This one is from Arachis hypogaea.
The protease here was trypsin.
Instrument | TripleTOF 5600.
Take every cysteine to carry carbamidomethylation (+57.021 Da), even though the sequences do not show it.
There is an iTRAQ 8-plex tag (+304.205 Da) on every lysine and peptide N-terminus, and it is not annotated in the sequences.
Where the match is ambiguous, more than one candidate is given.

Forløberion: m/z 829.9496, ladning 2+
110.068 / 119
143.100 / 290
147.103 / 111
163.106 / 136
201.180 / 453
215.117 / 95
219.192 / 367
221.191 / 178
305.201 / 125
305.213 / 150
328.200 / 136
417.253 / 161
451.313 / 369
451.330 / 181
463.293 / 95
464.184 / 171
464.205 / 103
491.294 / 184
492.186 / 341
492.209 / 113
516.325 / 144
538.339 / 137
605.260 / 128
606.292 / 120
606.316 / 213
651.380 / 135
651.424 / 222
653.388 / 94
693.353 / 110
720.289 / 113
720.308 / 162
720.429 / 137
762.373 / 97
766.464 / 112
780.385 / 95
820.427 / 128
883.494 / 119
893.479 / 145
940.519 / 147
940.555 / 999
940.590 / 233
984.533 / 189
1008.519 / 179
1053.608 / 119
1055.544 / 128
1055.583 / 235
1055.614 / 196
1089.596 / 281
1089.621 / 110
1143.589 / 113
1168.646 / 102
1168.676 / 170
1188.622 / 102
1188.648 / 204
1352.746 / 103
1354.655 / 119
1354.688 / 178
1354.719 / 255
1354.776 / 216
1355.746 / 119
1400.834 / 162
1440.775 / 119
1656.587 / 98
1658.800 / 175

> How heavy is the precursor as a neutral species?
M = (m/z − 1.00728) × 2 = 1657.885 Da.

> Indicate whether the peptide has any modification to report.
No.

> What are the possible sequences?
WDSSLDSLK
Conf.: 0.99

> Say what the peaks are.
305.21 whole tag; 451.31 y1; 463.29 a1; 491.29 b1; 606.32 b2; 651.42 y3; 693.35 b3; 762.37 b4-H2O; 766.46 y4; 780.39 b4; 893.48 b5; 1053.61 y7; 1168.65 y8

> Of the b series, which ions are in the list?
b1, b2, b3, b4 and b5.

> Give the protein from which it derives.
O-fucosyltransferase family protein (Ahy_B09g094593, A0A444XBP1), residues 307 to 315; the same sequence is also encoded elsewhere (other genes: 1).

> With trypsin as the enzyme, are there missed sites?
None.

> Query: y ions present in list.
y1, y3, y4, y7 and y8.